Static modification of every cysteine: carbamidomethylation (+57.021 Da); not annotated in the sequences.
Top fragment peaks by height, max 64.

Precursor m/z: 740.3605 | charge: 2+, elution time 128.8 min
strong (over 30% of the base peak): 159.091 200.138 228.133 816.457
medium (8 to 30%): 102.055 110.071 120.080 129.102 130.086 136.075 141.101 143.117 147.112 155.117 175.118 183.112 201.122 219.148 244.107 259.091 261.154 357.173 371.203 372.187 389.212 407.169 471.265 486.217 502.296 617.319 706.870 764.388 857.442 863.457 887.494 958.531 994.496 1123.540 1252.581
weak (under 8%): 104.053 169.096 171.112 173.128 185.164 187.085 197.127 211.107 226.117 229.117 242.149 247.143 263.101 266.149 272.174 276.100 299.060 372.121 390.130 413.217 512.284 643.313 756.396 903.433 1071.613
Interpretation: NIEEMVFDLQNK (very strong)
Mods: none
Molecular formula: C64H102N16O22S
Monoisotopic mass: 1478.7075 Da
Cleavages seen: 10 of 11
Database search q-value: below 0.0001
Species: Sparus aurata
Marked peaks:
| m/z | ion |
|---|---|
| 147.112 | y1 |
| 261.154 | y2 |
| 389.212 | y3 |
| 502.296 | y4 |
| 617.319 | y5 |
| 764.388 | y6 |
| 863.457 | y7 |
| 994.496 | y8 |
| 1123.540 | y9 |
| 1252.581 | y10 |
| 228.133 | b2 |
| 357.173 | b3 |
| 486.217 | b4 |
| 129.102 | y1-H2O |
| 130.086 | y1-NH3 |
| 371.203 | y3-H2O |
| 372.187 | y3-NH3 |
| 211.107 | b2-NH3 |
| 200.138 | a2 |
| 201.122 | internal DL-CO |
| 229.117 | internal DL |
| 242.149 | internal LQ |
| 259.091 | internal EE |
| 263.101 | internal FD |
| 372.121 | internal EEM-H2O |
| 390.130 | internal EEM |
| 102.055 | Imm-E |
| 104.053 | Imm-M |
| 120.080 | Imm-F |
Likely co-fragmented peptide: VFFDITIGDAPAGR, 2+, precursor 739.89. Ions: y1 175.118, b2 247.143, y5 471.265, y7 643.313, y8 756.396, y9 857.442

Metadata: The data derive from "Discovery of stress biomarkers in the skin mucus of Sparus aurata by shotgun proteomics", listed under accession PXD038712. Organism of origin: Sparus aurata. The sample: material: skin mucus; treatment: hypoxia. Proteins were cut into peptides with trypsin. These spectra were measured on Q Exactive.